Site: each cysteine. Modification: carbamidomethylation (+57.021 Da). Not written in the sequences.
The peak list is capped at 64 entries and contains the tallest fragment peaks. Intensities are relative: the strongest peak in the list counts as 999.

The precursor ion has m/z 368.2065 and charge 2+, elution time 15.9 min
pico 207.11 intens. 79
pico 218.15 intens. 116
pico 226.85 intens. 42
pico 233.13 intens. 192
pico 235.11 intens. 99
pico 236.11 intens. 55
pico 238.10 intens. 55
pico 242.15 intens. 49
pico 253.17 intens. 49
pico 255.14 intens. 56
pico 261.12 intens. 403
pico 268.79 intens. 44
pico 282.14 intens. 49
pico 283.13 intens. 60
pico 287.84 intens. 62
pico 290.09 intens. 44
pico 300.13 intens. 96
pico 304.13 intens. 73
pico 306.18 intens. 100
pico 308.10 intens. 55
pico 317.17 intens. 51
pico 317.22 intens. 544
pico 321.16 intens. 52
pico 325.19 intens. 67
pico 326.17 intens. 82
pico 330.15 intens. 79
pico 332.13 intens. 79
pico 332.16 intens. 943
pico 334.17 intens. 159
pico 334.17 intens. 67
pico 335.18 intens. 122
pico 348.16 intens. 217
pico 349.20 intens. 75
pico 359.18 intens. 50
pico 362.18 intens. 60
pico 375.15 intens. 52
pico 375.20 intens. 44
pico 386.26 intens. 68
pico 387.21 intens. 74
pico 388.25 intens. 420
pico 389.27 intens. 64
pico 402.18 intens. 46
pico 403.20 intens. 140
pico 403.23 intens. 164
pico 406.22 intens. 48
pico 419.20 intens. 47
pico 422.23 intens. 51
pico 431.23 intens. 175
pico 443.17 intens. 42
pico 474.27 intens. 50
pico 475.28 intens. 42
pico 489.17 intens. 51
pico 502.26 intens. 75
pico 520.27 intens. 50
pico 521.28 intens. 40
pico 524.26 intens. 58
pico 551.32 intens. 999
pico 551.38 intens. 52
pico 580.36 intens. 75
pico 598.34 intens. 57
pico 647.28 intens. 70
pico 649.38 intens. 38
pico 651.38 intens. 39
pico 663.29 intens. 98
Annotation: y2 +AK at 218.15 | y3 +V at 317.22 | y4 +A at 388.25 | y5 +Y at 551.32 | b3 +SPY at 348.16 | b4 +A at 419.20 | b3-H2O at 330.15 | internal-PYA at 332.16 | internal-YAV at 334.17 | internal-PYAV at 431.23
Suggested sequence: SPYAVAK, 80%

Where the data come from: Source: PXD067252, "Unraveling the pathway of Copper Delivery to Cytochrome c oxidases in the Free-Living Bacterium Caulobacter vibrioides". Origin (species): Caulobacter vibrioides NA1000. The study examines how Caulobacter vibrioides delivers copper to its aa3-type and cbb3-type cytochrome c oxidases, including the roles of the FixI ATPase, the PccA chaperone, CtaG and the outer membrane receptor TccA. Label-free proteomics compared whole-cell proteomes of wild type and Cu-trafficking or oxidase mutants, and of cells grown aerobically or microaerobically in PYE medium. Conditions of this sample: strain: NA1000; material: whole cells. The digest was prepared with trypsin. Measured on timsTOF Pro.